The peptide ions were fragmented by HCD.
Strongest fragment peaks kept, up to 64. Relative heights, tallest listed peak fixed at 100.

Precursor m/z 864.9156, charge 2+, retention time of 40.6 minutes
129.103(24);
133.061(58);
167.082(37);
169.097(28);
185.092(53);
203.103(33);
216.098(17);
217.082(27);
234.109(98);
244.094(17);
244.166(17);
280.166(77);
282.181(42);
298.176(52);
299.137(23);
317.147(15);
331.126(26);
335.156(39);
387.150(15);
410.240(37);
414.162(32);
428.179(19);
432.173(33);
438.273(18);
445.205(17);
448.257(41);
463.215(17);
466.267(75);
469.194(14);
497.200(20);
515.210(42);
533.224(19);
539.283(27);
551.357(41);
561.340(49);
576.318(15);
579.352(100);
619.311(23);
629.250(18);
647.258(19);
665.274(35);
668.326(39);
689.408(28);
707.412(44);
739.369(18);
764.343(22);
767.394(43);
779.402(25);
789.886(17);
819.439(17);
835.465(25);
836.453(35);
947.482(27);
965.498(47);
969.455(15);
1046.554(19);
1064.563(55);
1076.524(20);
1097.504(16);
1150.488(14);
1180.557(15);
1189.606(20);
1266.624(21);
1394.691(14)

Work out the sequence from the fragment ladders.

The precursor, m/z 864.9156 with charge state 2+, has neutral mass 1727.817 Da.

y-ion series, C-terminus onward, starting at 19.018 (water plus a proton):
y1 133.061: +114.043 = N
y2 234.109: +101.048 = T
y3 335.156: +101.047 = T
y4 463.215: +128.059 = Q
y6 665.274: +202.059 = a gap, perhaps A + M, or D + S
y7 764.343: +99.069 = V
y? 1150.488: +386.145 = a stretch of undetermined residues
How far from the last y ion to MH+? 578.34 = a stretch of undetermined residues

We read the b series from the N-terminus, starting from a proton (1.007):
b2 185.092: +184.085 = a gap, perhaps P + S
b3 298.176: +113.084 = L/I
b5 466.267: +168.091 = a gap, perhaps A + P
b6 579.352: +113.085 = L/I
b7 707.412: +128.060 = Q
b8 836.453: +129.041 = E
b9 965.498: +129.045 = E
b10 1064.563: +99.065 = V
b12 1266.624: +202.061 = a gap, perhaps A + M, or D + S
b13 1394.691: +128.067 = Q
What remains between the final b ion and the whole peptide (MH+, less water)? 316.12 = a gap, perhaps C(+57.02) + R

That gives (184.085 Da)L(168.091 Da)LQEEV(202.061 Da)QTTN; these steps do not settle the rest. I and L are not distinguished.

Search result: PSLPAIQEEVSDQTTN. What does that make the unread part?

Gap 184.085 -> PS (184.085)
Gap 168.091 -> PA (168.090)
Gap 202.061 -> SD (202.059)
Calculated mass 1727.821 Da; observed 1727.817 Da.

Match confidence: 99%
Assignments: {"133.061": "y1", "234.109": "y2", "335.156": "y3", "463.215": "y4", "665.274": "y6", "764.343": "y7", "1150.488": "y10", "185.092": "b2", "298.176": "b3", "466.267": "b5", "579.352": "b6", "707.412": "b7", "836.453": "b8", "965.498": "b9", "1064.563": "b10", "1266.624": "b12", "1394.691": "b13", "216.098": "y2-H2O", "217.082": "y2-NH3", "317.147": "y3-H2O", "445.205": "y4-H2O", "647.258": "y6-H2O", "167.082": "b2-H2O", "280.166": "b3-H2O", "448.257": "b5-H2O", "561.340": "b6-H2O", "947.482": "b9-H2O", "1046.554": "b10-H2O", "438.273": "a5", "551.357": "a6", "169.097": "int PA", "203.103": "int TT", "244.094": "int DQ", "282.181": "int LPA", "331.126": "int SDQ", "387.150": "int QEE", "410.240": "int PAIQ", "432.173": "int SDQT", "539.283": "int PAIQE", "668.326": "int PAIQEE"}